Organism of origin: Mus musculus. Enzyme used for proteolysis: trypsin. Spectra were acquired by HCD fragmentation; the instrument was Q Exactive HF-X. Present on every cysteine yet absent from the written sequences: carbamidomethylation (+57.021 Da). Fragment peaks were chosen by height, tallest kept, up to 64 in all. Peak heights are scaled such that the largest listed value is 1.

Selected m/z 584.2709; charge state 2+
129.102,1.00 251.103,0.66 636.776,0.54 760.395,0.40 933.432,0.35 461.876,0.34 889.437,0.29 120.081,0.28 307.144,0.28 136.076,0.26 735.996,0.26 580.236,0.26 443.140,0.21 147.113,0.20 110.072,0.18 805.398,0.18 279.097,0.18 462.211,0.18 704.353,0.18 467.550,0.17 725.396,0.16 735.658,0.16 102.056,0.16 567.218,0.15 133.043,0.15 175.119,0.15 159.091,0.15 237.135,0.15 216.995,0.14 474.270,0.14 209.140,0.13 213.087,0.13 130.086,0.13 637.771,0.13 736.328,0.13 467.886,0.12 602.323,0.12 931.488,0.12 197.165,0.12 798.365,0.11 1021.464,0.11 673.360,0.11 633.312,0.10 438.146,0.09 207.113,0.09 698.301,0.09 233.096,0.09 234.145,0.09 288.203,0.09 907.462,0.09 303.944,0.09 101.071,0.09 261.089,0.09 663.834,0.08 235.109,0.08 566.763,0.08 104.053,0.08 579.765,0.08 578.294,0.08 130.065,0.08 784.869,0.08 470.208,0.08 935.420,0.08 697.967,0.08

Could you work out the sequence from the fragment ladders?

The neutral mass is 1166.527 Da for the 2+ precursor at m/z 584.2709.

Take water plus a proton (19.018) as the start and read the y series from the C-terminus:
y1 175.119: +156.101 = R
y2 288.203: +113.084 = L/I
y? 474.270: +186.067 = a mass that would fit W, or A + D, or E + G
y? 602.323: +128.053 = Q
y? 673.360: +71.037 = A
y? 760.395: +87.035 = S
y? 889.437: +129.042 = E
Going from the last y ion to the whole peptide (MH+): 278.10 = a mass that would fit D + Y, or F + M

Reading, N- to C-terminus: <278.10>ESAQ<186.067>LR (unresolved stretches are given as masses). Mass does not tell L from I, so L stands for either.

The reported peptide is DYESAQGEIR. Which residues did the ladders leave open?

The gap of 278.10 is DY, calculated 278.090.
The gap of 186.067 is GE, calculated 186.064.
Whole peptide: calculated 1166.520 Da, measured 1166.527.

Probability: 99%
Interpreted peaks:
| m/z | ion |
|---|---|
| 101.071 | imm Q |
| 102.056 | imm E |
| 136.076 | imm Y |
| 175.119 | y1 |
| 251.103 | a2 |
| 261.089 | b2-H2O |
| 279.097 | b2 |
| 288.203 | y2 |
| 474.270 | y4 |
| 602.323 | y5 |
| 673.360 | y6 |
| 760.395 | y7 |
| 889.437 | y8 |